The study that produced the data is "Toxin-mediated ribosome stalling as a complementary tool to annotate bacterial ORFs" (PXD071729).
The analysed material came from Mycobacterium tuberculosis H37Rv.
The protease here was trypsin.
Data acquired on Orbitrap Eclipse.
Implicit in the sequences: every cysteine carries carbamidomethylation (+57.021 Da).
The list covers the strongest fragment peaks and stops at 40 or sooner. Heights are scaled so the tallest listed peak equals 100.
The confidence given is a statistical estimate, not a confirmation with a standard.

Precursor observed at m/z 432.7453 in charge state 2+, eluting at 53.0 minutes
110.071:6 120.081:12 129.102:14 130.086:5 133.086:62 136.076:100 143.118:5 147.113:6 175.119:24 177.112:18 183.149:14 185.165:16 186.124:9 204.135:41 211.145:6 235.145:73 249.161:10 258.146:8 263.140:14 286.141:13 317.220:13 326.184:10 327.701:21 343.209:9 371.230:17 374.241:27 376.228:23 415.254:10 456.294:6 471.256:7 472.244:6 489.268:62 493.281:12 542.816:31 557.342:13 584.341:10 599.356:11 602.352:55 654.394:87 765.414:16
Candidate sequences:
#1 VYADVVAK (99%)
Chemical formula: C40H65N9O12 | Precursor mass error: +0.9 ppm | Bond coverage: 4 of 7 | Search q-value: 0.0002 | Precursor neutral mass: 863.476 Da
Assigned peaks: 136.076: imm. Y; 235.145: a2+; 602.352: y6+; 765.414: y7+; 263.140: b2+; 129.102: y1-H2O+; 317.220: y3+; 286.141: internal-ADV; 584.341: y6-H2O+; 147.113: y1+; 130.086: y1-NH3+
Another precursor seems to contribute: LPPTLPAR, 2+, precursor 432.77. Ions: 175.119: y1+; 211.145: b2+; 343.209: y3+; 456.294: y4+; 557.342: y5+; 654.394: y6+